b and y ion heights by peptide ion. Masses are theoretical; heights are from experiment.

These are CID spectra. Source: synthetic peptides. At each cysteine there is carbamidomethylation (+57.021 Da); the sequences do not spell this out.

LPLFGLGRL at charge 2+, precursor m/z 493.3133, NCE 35
211.1441 130 b2
324.2282 80 b3
345.2245 120 y3
388.2449 40 y7++
427.7660 140 b8++
436.7713 999 y8++
458.3085 60 y4
471.2966 250 b4
515.3300 420 y5
528.3181 40 b5
641.4021 40 b6
662.3984 400 y6
775.4825 250 y7
854.5247 10 b8
872.5353 90 y8

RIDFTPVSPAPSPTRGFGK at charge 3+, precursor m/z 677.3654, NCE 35
266.6476 50 b4++
365.6978 40 b6++
381.7165 150 y7++
385.2194 100 b3
408.2242 10 y4
415.2320 30 b7++
425.2325 30 y8++
458.7480 130 b8++
473.7589 999 y9++
507.2744 200 b9++
509.2774 50 y10++
532.2878 70 b4
542.7929 130 b10++
557.8038 849 y11++
564.3253 270 y5
591.3193 50 b11++
601.3198 430 y12++
633.3355 370 b5
634.8353 150 b12++
650.8541 50 y13++
665.3729 200 y6
699.3804 100 y14++
730.3882 20 b6
733.8856 10 b14++
749.9042 40 y15++
762.4257 240 y7
811.9361 40 b15++
823.4385 190 y16++
829.4567 460 b7
840.4468 40 b16++
849.4577 100 y8
880.9520 30 y17++
913.9810 100 b17++
916.4887 689 b8
937.4940 40 y18++
942.4918 100 b18++
946.5105 999 y9
1017.5476 90 y10
1084.5786 430 b10
1114.6003 150 y11
1201.6324 50 y12

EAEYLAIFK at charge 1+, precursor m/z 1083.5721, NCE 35
330.1296 20 b3
407.2653 180 y3
478.3024 310 y4
493.1929 50 b4
591.3865 170 y5
606.2770 180 b5
677.3141 999 b6
754.4498 340 y6
790.3981 400 b7
883.4924 90 y7
937.4666 160 b8
954.5295 110 y8

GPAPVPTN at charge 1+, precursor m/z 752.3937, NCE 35
234.1084 30 y2
323.1714 20 b4
331.1612 789 y3
422.2398 659 b5
519.2925 20 b6
527.2824 999 y5
598.3195 100 y6
620.3402 230 b7
695.3723 20 y7

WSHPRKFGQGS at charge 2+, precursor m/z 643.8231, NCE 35
274.1186 36 b2
411.1775 178 b3
438.7379 54 y8++
470.2510 36 b7++
495.2198 71 y5
498.7617 303 b8++
507.2674 999 y9++
550.7834 214 y10++
562.7911 178 b9++
591.3018 571 b10++
623.3148 89 y6
664.3314 54 b5
779.4158 36 y7
792.4264 89 b6
876.4686 714 y8
939.4948 71 b7
996.5162 36 b8
1013.5275 54 y9

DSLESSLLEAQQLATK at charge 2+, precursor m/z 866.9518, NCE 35
248.1605 70 y2
316.1503 113 b3
319.1976 281 y3
432.2816 295 y4
445.1929 70 b4
501.2849 28 y9++
532.2249 70 b5
560.3402 267 y5
601.3430 127 y11++
619.2570 113 b6
644.8590 70 y12++
688.3988 464 y6
709.3803 253 y13++
732.3410 324 b7
759.4359 816 y7
765.9223 239 y14++
809.4384 211 y15++
845.4251 732 b8
888.4785 999 y8
974.4677 380 b9
1001.5626 830 y9
1045.5048 394 b10
1114.6466 197 y10
1173.5634 225 b11
1201.6787 197 y11
1288.7107 169 y12
1301.6219 239 b12
1414.7061 352 b13
1417.7533 56 y13
1485.7432 310 b14
1530.8374 14 y14
1586.7908 155 b15

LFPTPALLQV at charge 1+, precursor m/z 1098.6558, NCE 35
359.2289 10 y3
472.3130 20 y4
627.3501 60 b6
640.4028 619 y6
740.4341 240 b7
741.4505 30 y7
838.5033 999 y8
853.5182 440 b8
981.5768 500 b9
985.5717 30 y9

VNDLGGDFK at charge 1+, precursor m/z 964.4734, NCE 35
294.1812 90 y2
329.1456 80 b3
409.2082 30 y3
442.2296 60 b4
466.2296 70 y4
499.2511 40 b5
523.2511 300 y5
556.2725 20 b6
636.3351 999 y6
671.2995 509 b7
751.3621 280 y7
818.3679 190 b8
865.4050 80 y8

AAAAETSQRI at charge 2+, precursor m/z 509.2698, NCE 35
214.1186 100 b3
285.1557 90 b4
288.2030 90 y2
367.1956 10 y6++
402.7141 20 y7++
414.1983 150 b5
416.2616 100 y3
438.2327 270 y8++
443.7225 999 b9++
473.7513 30 y9++
503.2936 140 y4
602.2780 50 b7
604.3413 340 y5
730.3366 50 b8
733.3839 300 y6
804.4210 140 y7
875.4581 100 y8
886.4377 40 b9

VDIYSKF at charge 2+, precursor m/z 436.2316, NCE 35
166.0863 200 y1
215.1026 440 b2
294.1812 30 y2
328.1867 230 b3
329.1840 190 y5++
353.6921 100 b6++
381.2133 250 y3
386.6974 20 y6++
491.2500 70 b4
544.2766 739 y4
578.2820 60 b5
657.3607 999 y5
706.3770 260 b6
772.3876 150 y6